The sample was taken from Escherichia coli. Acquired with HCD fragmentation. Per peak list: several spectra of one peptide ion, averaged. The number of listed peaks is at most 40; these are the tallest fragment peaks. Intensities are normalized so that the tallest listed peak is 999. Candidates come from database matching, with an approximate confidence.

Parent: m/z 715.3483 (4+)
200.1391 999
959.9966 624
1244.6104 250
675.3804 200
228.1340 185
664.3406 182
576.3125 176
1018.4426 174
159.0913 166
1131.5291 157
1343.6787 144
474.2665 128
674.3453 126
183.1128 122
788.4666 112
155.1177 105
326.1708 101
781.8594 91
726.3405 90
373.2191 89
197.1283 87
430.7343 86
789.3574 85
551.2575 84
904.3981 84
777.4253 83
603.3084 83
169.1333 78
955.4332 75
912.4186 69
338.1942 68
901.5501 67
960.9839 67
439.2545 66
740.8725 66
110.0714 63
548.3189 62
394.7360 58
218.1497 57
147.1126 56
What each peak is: 147.1126 y1+ +K, 218.1497 y2+ +A, 726.3405 y14++, 955.4332 y18++, 551.2575 b6+, 664.3406 b7+ +L, 777.4253 b8+ +L, 200.1391 y2-H2O+, 781.8594 y15-NH3++, 430.7343 b9-H2O++, 110.0714 Imm-H, 159.0913 Imm-W
Peptide matches:
- THGPSALLTASGWQSTGMFHNASGMLAK, 0.90
Modifications: none
Elemental formula: C124H192N36O38S2
Theoretical neutral mass: 2857.3640 Da
Bond coverage: 7 of 27
Organism: Escherichia coli
Order not fixed by the main ion series: T1-A6, T9-A10, S11-Q14, S15-L26